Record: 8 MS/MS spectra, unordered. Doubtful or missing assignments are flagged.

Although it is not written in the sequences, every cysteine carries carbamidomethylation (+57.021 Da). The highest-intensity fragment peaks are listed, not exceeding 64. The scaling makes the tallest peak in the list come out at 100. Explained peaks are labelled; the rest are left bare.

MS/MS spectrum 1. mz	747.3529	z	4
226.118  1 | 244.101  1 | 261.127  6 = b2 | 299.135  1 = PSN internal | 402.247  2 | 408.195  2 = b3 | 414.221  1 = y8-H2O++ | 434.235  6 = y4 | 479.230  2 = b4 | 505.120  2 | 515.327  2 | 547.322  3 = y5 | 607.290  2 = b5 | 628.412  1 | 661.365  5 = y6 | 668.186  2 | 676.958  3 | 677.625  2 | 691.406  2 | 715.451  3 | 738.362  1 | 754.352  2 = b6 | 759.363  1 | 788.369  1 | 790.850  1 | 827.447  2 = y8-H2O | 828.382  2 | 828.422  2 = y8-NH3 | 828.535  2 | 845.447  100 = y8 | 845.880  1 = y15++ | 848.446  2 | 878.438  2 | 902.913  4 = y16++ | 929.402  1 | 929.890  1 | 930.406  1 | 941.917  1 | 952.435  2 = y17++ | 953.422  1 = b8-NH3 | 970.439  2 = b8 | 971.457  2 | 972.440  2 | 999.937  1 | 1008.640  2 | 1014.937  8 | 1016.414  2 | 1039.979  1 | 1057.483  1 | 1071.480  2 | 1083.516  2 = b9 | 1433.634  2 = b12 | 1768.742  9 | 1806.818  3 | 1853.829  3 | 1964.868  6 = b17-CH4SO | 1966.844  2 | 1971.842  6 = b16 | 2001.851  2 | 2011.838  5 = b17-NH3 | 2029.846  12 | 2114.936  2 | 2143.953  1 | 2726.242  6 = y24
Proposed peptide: LM(+15.99)FAQFSELVNDFYNNGLPSNLTASR plus a sodium ion in place of a proton (+21.982 Da), site not determined
Assignment confidence: 0.90

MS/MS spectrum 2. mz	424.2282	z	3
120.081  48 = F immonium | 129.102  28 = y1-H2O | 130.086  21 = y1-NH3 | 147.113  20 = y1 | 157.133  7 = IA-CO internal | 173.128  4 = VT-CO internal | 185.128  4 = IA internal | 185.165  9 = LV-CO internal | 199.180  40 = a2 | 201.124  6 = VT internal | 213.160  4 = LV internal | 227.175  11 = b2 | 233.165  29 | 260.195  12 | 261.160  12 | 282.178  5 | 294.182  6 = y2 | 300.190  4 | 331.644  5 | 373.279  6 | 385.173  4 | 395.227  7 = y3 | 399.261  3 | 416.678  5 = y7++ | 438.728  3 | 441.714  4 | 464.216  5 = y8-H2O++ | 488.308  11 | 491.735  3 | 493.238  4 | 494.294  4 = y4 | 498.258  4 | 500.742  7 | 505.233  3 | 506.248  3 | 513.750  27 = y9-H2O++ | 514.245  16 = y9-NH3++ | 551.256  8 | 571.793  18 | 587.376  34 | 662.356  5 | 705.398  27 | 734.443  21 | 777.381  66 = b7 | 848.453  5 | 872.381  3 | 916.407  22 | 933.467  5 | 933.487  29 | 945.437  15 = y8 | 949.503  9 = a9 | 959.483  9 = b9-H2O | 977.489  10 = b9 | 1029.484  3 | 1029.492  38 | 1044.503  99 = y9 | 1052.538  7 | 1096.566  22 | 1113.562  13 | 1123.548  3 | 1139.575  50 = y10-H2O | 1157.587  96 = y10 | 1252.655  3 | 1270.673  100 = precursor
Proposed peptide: LLVIANDVTFK with a calcium ion in place of two protons (+37.947 Da); the site is not settled
Assignment confidence: 0.90

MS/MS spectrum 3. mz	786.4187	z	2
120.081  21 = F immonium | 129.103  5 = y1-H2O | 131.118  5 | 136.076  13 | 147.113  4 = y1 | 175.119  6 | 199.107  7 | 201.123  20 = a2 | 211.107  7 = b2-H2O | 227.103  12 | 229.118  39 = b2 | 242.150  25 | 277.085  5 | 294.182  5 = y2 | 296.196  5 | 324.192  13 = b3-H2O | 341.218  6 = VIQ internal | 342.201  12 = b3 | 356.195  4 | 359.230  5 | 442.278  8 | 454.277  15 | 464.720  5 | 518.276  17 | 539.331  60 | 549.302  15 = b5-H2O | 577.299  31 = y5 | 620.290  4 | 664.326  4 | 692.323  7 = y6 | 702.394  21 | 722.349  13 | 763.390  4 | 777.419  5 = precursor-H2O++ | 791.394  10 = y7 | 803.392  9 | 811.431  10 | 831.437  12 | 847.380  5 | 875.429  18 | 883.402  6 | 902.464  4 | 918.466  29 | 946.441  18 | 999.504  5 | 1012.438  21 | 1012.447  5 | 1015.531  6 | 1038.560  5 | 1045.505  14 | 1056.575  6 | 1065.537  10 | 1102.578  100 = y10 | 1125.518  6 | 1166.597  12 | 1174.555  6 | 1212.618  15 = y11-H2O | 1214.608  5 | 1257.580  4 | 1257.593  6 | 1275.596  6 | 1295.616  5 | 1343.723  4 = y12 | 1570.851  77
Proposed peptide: EVIQPTIVDPAS(+27.99)FK
Assignment confidence: 0.80
Competing matches: anything else, probability 0.20

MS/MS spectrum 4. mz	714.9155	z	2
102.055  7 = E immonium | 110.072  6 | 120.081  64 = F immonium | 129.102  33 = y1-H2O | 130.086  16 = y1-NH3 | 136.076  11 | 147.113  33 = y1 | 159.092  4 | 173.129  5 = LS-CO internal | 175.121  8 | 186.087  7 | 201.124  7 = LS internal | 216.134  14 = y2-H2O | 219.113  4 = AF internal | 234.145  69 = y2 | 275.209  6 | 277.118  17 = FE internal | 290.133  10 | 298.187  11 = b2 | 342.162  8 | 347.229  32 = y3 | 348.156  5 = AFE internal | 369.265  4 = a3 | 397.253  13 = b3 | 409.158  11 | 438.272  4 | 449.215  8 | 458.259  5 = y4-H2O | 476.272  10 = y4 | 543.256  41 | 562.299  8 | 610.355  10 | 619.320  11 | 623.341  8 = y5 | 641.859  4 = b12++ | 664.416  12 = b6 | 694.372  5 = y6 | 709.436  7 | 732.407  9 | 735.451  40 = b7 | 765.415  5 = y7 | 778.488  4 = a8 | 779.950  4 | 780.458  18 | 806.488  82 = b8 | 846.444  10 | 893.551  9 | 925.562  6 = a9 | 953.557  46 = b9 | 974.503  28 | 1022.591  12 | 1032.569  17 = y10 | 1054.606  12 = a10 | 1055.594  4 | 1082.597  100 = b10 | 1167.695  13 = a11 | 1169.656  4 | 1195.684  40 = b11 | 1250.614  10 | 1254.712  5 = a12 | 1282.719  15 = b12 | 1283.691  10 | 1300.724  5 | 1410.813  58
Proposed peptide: (+27.99)-IRVPGIAAFELSK
Assignment confidence: 0.80
Competing matches: anything else, probability 0.20

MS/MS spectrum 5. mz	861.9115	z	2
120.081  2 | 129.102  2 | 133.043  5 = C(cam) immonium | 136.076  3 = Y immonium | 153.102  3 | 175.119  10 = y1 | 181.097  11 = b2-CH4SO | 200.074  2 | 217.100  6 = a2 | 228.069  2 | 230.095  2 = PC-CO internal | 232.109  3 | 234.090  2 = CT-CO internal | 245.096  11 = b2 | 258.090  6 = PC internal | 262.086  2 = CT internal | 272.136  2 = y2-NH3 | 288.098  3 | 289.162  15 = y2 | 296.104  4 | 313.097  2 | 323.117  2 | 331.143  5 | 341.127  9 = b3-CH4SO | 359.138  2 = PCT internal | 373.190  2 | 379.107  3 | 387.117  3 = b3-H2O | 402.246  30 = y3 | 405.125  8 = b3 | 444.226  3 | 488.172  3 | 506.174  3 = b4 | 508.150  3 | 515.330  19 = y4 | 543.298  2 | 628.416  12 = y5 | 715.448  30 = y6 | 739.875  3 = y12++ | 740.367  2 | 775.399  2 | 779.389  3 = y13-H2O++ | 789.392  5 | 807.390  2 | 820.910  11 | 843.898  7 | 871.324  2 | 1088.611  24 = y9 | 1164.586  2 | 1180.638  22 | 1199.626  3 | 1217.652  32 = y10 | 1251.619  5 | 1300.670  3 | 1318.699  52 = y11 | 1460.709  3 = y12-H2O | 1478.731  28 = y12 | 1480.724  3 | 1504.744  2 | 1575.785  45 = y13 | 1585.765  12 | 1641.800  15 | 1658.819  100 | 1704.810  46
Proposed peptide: M(+15.99)PCTED(-18.01)YLSLILNR
Assignment confidence: 0.85
Competing matches: anything else, probability 0.15

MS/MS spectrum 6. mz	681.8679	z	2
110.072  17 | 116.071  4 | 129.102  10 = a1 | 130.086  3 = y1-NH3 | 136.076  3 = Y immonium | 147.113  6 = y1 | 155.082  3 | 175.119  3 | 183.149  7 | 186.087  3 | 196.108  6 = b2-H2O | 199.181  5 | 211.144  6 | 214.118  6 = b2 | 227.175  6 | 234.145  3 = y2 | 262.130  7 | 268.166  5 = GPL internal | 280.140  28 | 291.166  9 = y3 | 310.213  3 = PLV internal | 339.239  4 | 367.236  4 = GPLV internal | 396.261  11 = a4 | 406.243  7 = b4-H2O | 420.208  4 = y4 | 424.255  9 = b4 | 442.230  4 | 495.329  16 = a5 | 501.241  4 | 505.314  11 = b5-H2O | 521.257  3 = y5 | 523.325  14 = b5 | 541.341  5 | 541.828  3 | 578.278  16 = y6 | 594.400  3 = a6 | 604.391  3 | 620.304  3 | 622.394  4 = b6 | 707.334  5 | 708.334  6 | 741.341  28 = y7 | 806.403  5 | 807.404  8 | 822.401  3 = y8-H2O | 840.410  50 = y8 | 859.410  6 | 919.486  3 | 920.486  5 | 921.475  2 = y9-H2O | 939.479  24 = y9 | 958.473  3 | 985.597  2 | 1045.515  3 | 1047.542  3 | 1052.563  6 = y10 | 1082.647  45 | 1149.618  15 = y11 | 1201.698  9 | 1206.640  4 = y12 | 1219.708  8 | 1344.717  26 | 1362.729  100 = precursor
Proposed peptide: (+27.99)-KGPLVVYGTEGSK
Assignment confidence: 0.70
Competing matches: K(+27.99)GPLVVYGTEGSK, probability 0.15
Localization is not certain.

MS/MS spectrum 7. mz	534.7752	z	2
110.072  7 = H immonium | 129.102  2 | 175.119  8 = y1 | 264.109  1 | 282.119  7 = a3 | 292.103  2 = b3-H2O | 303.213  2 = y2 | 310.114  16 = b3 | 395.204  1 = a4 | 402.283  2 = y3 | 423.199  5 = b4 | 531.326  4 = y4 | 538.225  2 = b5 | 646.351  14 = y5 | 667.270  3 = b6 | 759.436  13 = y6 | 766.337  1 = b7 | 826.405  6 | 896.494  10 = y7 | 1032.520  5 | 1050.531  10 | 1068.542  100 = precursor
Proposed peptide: (+27.99)-GSHLDEVKR
Assignment confidence: 0.75
Competing matches: GS(+27.99)HLDEVKR, probability 0.15
Localization is not certain.

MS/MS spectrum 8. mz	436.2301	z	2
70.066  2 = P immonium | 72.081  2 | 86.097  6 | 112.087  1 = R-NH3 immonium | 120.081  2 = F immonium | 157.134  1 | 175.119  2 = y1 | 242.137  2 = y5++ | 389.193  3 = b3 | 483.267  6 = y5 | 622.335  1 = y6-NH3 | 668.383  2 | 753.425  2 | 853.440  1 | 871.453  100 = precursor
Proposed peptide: (+27.99)-GFRPGPGR
Assignment confidence: 0.35
Competing matches: anything else, probability 0.65

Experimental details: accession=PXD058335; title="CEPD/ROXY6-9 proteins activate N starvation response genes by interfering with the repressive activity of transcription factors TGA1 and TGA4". Source organism: Arabidopsis thaliana. Cleavage enzyme: trypsin. The mass spectrometer used for acquisition was Q Exactive HF. Where isotope peaks gave a fragment's charge, it was converted to its singly charged m/z.